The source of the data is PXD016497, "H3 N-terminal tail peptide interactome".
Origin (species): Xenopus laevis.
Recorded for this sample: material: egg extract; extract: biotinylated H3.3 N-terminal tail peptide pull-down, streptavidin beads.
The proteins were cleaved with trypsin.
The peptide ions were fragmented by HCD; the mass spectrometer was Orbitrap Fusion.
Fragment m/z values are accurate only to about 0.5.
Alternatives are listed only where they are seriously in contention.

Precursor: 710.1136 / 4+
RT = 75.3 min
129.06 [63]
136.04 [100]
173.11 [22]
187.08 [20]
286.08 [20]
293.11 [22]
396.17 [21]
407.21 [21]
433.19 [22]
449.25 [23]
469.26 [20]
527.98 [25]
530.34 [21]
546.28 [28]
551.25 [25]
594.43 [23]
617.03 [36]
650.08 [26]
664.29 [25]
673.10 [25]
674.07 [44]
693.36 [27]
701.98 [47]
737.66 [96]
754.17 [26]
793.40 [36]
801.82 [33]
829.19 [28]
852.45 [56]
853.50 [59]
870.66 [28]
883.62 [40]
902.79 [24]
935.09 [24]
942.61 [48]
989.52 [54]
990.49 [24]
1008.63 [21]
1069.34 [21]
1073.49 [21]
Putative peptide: LATLEMEGNLYEAGGSVIHPLNIHMK (90%)
Modifications: none | Chemical formula: C125H201N33O38S2 | Monoisotopic mass: 2836.4252 Da | Precursor mass error: +0.0 ppm | Explained intensity: 42% | Bonds covered: 6 of 25 | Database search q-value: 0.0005 | From protein: Prenylcysteine oxidase 1 (pcyox1.L, A0A1L8H1E6) | Taxon: Xenopus laevis | Order taken from the database: L1-T3, L4-L10, E12-A13, G14-I18, P20-K26
Peak labels:
- 136.04: Y immonium
- 737.66: y14²⁺ or b14-H2O²⁺
- 129.06: y1-H2O
- 852.45: y7
- 989.52: y8
- 701.98: y13²⁺
- 883.62: y16²⁺
- 801.82: y15²⁺
- 527.98: y4 or b5
- 990.49: y8+i
- 286.08: b3